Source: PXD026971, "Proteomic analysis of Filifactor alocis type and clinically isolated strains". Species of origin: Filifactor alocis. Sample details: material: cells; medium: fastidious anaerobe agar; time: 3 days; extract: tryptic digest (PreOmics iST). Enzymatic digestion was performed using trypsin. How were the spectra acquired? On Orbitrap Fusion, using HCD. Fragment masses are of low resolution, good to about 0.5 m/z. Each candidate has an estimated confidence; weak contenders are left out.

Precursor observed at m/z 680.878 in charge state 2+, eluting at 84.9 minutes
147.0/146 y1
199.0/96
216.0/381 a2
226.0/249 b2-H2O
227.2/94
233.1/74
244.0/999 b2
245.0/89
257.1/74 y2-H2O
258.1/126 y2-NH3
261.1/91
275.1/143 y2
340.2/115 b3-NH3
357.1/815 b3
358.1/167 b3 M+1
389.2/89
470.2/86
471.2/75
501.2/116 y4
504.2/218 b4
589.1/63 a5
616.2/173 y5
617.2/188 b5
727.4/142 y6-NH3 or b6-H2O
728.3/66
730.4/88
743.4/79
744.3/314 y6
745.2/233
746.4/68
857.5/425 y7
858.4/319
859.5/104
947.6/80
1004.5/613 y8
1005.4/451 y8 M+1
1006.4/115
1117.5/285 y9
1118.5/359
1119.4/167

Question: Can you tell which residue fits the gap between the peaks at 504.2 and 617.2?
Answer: A gap of 113.0 fits leucine or isoleucine (L/I), residue mass 113.1.

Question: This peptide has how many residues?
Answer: It has 11 residues.

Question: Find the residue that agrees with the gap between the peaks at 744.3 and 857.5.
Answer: Peak-to-peak difference 113.2; matches leucine or isoleucine (L/I), residue mass 113.1.

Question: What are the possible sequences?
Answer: NELFIQDLIQK (confidence 99%)

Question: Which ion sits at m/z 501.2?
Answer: The peak at m/z 501.2 is the ion y4, which here means the last 4 residues (LIQK), charge 1+.

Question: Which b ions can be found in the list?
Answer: b2, b3, b4 and b5.